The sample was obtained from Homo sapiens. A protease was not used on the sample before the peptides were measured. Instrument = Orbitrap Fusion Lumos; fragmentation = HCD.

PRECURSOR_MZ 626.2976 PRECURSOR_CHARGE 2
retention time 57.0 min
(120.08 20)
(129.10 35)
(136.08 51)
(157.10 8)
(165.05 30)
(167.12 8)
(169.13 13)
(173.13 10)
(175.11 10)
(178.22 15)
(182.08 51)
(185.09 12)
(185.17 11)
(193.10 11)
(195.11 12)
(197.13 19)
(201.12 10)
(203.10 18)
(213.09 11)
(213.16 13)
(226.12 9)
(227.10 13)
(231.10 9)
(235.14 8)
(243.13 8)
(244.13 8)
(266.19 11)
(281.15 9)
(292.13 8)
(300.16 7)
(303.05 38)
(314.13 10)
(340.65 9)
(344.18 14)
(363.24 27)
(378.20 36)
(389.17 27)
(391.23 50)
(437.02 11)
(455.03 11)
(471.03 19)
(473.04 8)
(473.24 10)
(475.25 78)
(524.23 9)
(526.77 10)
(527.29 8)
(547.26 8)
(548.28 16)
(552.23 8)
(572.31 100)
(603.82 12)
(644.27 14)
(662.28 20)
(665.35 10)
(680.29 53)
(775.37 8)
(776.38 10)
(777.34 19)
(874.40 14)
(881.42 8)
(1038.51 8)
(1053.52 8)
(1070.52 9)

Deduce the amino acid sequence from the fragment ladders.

The precursor has m/z 626.2976 and charge 2+, which gives a neutral mass of 1250.581 Da.

Take water plus a proton (19.018) as the start and read the y series from the C-terminus:
y1 182.08: +163.06 = Y
y2 281.15: +99.07 = V
y3 378.20: +97.05 = P
y4 475.25: +97.05 = P
y5 572.31: +97.06 = P
Final y -> MH+: 679.28 = an unresolved gap

Starting from a proton (1.007), the b series reads from the N-terminus:
b2 203.10: +202.09 = a gap (could be A + M, or C + V, or T + T, in either order)
b? 552.23: +349.13 = a gap (could be W + Y, in either order)
b? 680.29: +128.06 = Q
b? 777.34: +97.05 = P
b? 874.40: +97.06 = P
b? 1070.52: +196.12 = a gap (could be P + V, in either order)
Remaining mass between the last b ion and MH+ - H2O: 163.06 = Y

These singly charged ions give only part of the sequence: (202.09 Da)(349.13 Da)QPPPVY.

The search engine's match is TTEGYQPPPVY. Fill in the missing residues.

Gap 202.09 -> TT (202.095)
Gap 349.13 -> EGY (349.127)
The peptide's calculated mass is 1250.582 Da.

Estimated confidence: very strong, 99%
Explained peaks: imm Y at 136.08, int(PP-CO) at 167.12, int(PV-CO) at 169.13, a2 at 175.11, y1 at 182.08, b2-H2O at 185.09, int(PP) at 195.11, int(PV) at 197.13, b2 at 203.10, int(TE-H2O) at 213.09, int(QP) at 226.12, int(TE) at 231.10, y2 at 281.15, int(YQ) at 292.13, b3-H2O at 314.13, y3 at 378.20, int(PPPV) at 391.23, y4 at 475.25, a5 at 524.23, b5 at 552.23, y5 at 572.31, b6-H2O at 662.28, b6 at 680.29, b7 at 777.34, b8 at 874.40, b10 at 1070.52